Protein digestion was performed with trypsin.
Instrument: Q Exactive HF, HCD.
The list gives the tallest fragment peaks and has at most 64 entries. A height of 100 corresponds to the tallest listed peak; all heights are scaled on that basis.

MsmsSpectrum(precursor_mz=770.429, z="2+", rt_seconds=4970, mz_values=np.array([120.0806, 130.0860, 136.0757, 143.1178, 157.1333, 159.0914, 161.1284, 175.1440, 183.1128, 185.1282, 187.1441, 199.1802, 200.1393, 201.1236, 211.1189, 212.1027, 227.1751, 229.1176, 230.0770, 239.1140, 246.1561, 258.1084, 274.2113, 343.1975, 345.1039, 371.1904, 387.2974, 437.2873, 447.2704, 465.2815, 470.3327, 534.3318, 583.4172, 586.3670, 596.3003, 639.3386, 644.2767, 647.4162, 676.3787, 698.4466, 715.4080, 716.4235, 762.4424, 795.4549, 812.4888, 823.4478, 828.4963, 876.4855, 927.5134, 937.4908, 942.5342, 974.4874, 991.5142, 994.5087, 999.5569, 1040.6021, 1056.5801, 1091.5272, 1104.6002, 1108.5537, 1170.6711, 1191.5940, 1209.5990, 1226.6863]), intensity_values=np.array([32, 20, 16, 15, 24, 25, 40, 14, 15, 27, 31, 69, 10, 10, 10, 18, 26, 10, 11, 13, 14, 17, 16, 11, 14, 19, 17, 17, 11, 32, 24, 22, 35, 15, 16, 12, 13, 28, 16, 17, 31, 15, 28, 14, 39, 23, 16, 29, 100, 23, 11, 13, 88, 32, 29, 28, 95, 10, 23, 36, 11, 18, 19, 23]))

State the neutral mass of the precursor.
The expression (m/z − 1.00728) × 2 evaluates to 1538.843 Da.

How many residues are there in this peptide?
Length: 15 residues.

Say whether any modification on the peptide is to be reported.
None to report.

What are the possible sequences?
{"LAEGLGGNIEQLVAR": 0.99}

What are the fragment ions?
157.1333 a2, 185.1282 b2, 246.1561 y2, 343.1975 a4, 371.1904 b4, 586.3670 y5, 715.4080 y6, 828.4963 y7, 942.5342 y8, 999.5569 y9, 1056.5801 y10, 1226.6863 y12